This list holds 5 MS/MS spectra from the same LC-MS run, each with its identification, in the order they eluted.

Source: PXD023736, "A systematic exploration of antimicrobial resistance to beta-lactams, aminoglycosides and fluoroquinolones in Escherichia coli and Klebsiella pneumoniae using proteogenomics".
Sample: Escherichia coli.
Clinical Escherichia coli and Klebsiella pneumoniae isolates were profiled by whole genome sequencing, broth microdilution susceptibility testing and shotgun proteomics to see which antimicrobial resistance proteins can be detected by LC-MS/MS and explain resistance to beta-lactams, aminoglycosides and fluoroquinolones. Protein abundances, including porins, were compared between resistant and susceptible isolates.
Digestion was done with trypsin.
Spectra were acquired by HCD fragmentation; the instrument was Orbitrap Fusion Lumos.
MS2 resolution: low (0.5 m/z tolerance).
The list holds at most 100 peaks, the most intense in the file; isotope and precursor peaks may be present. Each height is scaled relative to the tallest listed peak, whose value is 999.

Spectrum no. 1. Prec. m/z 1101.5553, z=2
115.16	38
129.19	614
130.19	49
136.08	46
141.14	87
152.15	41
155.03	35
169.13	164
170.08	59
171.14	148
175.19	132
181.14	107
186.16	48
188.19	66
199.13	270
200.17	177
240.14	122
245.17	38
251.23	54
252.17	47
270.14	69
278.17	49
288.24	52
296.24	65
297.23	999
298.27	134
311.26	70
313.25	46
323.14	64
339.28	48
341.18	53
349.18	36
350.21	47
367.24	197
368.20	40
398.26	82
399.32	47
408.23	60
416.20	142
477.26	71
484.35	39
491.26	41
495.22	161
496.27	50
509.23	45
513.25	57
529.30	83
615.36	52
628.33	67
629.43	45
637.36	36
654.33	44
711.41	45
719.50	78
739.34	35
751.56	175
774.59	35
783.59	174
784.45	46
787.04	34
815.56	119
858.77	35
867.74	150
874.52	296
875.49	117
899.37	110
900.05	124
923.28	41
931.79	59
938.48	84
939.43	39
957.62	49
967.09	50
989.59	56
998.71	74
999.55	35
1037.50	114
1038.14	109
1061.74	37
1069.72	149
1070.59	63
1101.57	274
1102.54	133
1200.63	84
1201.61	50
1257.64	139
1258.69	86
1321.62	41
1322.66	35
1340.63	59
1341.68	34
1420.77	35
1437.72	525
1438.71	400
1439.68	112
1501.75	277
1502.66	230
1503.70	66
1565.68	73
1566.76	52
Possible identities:
1. AAPTPAKPM(ox)GPNDYM(ox)VIGLAR	0.90
Formula: C96H156N26O29S2
Protein's organism: Escherichia coli
Fragment assignments: 115.16 -> a2, 136.08 -> Y immonium, 175.19 -> y1, 240.14 -> b3, 313.25 -> a4, 323.14 -> b4-18, 398.26 -> y4-18, 416.20 -> y4, 491.26 -> b6-18, 509.23 -> b6, 529.30 -> y5, 628.33 -> y6, 637.36 -> b7, 783.59 -> y14^2+, 938.48 -> y8 or b10, 1321.62 -> y12, 1322.66 -> y12 13C, 1565.68 -> y14, 1566.76 -> y14 13C

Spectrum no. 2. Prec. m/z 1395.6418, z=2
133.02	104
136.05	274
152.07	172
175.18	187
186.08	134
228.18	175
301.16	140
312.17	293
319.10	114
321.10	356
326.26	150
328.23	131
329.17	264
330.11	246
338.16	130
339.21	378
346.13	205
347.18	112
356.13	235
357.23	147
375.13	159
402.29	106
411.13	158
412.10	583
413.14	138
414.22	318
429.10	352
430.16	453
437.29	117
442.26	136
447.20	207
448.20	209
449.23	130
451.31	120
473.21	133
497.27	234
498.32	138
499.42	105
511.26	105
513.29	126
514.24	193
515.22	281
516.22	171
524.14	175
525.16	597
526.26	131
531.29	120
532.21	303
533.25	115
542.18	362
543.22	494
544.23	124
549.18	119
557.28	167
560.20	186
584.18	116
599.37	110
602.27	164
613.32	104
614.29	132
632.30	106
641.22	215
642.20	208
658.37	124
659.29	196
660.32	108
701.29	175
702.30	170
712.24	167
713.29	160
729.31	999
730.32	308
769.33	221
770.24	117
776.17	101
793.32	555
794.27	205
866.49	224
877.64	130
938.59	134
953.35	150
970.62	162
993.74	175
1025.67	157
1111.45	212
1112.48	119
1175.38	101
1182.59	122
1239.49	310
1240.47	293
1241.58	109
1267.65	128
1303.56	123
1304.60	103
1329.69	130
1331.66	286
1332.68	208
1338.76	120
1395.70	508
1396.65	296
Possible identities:
1. QGC(cam)TIVQPLDM(ox)EVGAGTSHPM(ox)TC(cam)LR	0.99
Formula: C113H188N34O40S4
Protein's organism: Escherichia coli
Fragment assignments: 175.18 -> y1, 186.08 -> b2, 328.23 -> b3-18, 329.17 -> b3-17, 346.13 -> b3, 429.10 -> b4-18, 430.16 -> b4-17 or y3-18, 447.20 -> b4, 448.20 -> y3, 531.29 -> y4-18, 532.21 -> a5 or y4-17, 542.18 -> b5-18, 543.22 -> b5-17, 544.23 -> b5-17 13C, 549.18 -> y4, 560.20 -> b5, 641.22 -> b6-18, 659.29 -> b6, 660.32 -> b6 13C, 769.33 -> b7-18, 793.32 -> y6, 794.27 -> y6 13C, 866.49 -> b8-18, 1175.38 -> y10, 1303.56 -> y12, 1304.60 -> y12 13C, 1331.66 -> y24^2+

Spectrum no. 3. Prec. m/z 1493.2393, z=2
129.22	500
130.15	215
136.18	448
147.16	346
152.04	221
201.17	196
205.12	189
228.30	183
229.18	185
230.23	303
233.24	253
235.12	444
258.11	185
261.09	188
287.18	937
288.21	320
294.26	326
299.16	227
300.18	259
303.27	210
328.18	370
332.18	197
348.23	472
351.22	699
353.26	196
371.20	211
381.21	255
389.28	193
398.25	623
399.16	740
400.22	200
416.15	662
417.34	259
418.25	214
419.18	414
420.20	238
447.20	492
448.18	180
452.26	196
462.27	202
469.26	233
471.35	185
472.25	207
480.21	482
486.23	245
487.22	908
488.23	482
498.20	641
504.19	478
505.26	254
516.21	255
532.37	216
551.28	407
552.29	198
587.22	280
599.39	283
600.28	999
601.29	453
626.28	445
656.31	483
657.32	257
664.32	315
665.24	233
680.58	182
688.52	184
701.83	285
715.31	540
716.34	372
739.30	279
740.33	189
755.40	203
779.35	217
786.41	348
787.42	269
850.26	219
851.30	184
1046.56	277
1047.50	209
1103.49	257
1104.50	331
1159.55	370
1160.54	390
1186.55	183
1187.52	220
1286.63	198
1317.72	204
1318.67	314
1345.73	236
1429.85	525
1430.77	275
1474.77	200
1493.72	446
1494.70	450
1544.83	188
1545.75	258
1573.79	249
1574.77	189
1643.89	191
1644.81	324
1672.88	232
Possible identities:
1. YAIALNLERDSVGAVVM(ox)GPYADLAEGM(ox)K	0.99
Formula: C130H209N33O43S2
Protein's organism: Escherichia coli
Fragment assignments: 147.16 -> y1, 235.12 -> b2, 294.26 -> y2, 348.23 -> b3, 351.22 -> y3, 419.18 -> b4, 462.27 -> y4-18, 480.21 -> y4, 532.37 -> b5, 551.28 -> y5, 552.29 -> y5 13C, 664.32 -> y6, 779.35 -> y7, 1159.55 -> b10, 1317.72 -> a12, 1345.73 -> b12, 1544.83 -> a15, 1643.89 -> a16

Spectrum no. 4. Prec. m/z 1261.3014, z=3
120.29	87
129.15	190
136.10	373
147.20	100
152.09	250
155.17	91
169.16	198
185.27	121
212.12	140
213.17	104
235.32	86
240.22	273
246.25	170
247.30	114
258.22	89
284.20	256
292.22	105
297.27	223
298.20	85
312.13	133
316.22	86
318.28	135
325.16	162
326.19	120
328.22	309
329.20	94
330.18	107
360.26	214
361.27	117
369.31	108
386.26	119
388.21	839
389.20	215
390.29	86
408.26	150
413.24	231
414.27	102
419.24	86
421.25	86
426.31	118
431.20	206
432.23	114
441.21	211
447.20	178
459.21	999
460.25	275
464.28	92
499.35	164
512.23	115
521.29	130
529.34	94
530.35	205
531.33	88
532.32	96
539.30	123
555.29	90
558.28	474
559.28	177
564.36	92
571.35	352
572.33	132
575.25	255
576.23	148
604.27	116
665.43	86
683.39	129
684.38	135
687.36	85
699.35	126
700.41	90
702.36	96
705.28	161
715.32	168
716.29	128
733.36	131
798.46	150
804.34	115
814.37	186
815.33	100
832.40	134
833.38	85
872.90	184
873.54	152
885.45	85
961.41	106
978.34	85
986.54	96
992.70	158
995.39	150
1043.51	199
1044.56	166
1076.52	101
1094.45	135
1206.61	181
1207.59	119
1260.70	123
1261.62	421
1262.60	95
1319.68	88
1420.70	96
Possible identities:
1. (pyro)-QYIAVM(ox)PGEYQGTVYVPAAPGGITLYGTGEKPIDVK	0.99
Formula: C174H265N39O53S
Protein's organism: Escherichia coli
Fragment assignments: 136.10 -> Y immonium, 147.20 -> y1, 246.25 -> y2, 388.21 -> b3, 389.20 -> b3 13C, 431.20 -> a4, 441.21 -> b4-18, 459.21 -> b4, 460.25 -> b4 13C, 558.28 -> b5, 559.28 -> b5 13C, 571.35 -> y5, 572.33 -> y5 13C, 699.35 -> y6, 705.28 -> b6, 885.45 -> y8, 986.54 -> y9, 992.70 -> y20^2+, 1043.51 -> y10, 1044.56 -> y10 13C, 1206.61 -> y11, 1207.59 -> y11 13C, 1319.68 -> y12, 1420.70 -> y13

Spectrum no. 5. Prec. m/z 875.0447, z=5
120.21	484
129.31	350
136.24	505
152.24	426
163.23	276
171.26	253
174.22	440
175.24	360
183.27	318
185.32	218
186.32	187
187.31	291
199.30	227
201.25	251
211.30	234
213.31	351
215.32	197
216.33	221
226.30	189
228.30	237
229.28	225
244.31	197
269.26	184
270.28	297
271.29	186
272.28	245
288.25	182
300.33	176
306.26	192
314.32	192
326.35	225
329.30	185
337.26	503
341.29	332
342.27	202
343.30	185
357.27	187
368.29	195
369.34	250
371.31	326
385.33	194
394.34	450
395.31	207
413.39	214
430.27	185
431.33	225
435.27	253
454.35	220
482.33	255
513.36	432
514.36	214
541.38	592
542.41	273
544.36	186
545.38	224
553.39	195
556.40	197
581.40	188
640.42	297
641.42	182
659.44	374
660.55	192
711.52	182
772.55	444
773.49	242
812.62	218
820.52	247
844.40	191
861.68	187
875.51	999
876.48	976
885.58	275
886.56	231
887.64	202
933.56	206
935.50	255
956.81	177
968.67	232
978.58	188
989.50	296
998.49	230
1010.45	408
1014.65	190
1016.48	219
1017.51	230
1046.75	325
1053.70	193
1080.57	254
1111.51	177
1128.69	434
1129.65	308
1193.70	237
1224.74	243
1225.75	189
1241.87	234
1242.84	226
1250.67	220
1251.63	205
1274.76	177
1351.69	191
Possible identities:
1. EPQGFVADATINTPNGVLVASGKHEDM(ox)YTAINELINKLER	0.90
Formula: C190H304N52O64S
Protein's organism: Escherichia coli
Fragment assignments: 120.21 -> F immonium, 136.24 -> Y immonium, 545.38 -> y4, 659.44 -> y5, 660.55 -> y5 13C, 772.55 -> y6, 773.49 -> y6 13C, 844.40 -> b8, 885.58 -> y7, 998.49 -> b10-18 or b20^2+, 1014.65 -> y8, 1016.48 -> b10, 1111.51 -> b11-18, 1128.69 -> y9, 1224.74 -> y21^2+, 1241.87 -> y10, 1242.84 -> y10 13C